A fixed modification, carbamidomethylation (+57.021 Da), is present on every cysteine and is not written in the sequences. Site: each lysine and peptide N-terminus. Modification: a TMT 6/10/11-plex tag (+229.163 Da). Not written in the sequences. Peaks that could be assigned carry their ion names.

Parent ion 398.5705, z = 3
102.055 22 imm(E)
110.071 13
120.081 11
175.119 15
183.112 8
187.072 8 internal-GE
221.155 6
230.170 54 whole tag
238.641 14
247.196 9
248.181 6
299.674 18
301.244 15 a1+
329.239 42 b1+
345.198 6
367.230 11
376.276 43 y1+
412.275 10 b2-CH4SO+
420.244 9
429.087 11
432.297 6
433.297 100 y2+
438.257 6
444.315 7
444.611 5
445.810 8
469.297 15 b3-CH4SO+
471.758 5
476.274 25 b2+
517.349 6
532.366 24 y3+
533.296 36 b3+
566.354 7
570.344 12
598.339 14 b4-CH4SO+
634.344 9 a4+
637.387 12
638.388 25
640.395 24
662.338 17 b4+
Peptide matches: {"VM[+15.9949]GEVGK": "very high, 99%"}
Chemical formula: C46[13C]8H94N10[15N]2O15S | Calculated mass: 1192.6891 Da | Bonds covered: 6 of 6 | Organism: Rattus norvegicus | Measured neutral mass: 1192.690 Da | Order not shown by the fragments: none

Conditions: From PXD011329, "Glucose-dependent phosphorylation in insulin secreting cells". The sample under study is from Rattus norvegicus. Sample conditions: strain: INS-1E; material: cell lysate; medium: Krebs-Ringer bicarbonate HEPES buffer; multiplexed conditions: high glucose 16.7 mM and low glucose 2.5 mM at 5, 30 and 60 min. Proteins were digested with trypsin. Acquisition was done on LTQ Orbitrap Elite.